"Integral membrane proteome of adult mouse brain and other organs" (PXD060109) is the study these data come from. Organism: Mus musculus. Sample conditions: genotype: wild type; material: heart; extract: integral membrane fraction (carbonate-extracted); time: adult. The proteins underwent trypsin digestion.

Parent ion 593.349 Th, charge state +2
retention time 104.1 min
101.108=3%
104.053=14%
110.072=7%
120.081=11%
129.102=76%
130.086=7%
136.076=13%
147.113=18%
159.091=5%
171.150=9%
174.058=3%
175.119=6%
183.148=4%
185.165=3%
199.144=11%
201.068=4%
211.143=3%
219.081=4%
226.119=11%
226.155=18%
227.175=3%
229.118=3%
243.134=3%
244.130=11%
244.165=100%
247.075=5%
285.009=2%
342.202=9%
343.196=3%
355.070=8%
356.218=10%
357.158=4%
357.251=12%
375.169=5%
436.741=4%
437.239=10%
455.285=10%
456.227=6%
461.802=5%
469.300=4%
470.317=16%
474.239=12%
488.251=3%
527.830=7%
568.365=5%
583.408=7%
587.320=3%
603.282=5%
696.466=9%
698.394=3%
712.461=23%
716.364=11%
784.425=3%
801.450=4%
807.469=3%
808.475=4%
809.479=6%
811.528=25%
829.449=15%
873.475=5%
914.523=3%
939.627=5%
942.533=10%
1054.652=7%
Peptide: MDKVELLLPK
How sure: 0.99
Next best: n/a
PTMs: none
Intensity explained: 75%
Cleavages seen: 9 of 9
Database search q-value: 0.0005
Specificity: one end was not made by the enzyme
Order not fixed by the main ion series: none
Ion assignments: 101.11 Imm-K, 104.05 Imm-M, 129.10 y1-18, 130.09 y1-17, 147.11 y1, 183.15 internal LP-28, 211.14 internal LP, 219.08 a2, 226.16 y2-18, 227.18 internal LL, 229.12 internal VE, 243.13 internal EL, 244.13 internal DK, 244.17 y2, 247.08 b2, 342.20 internal VEL, 343.20 internal DKV, 356.22 internal ELL, 357.16 b3-18, 357.25 y3, 375.17 b3, 455.29 internal VELL, 456.23 b4-18, 461.80 y8-17^2, 469.30 internal ELLL, 470.32 y8^2, 474.24 b4, 527.83 y9^2, 603.28 b5, 712.46 y6, 716.36 b6, 801.45 a7, 811.53 y7, 829.45 b7, 939.63 y8, 942.53 b8, 1054.65 y9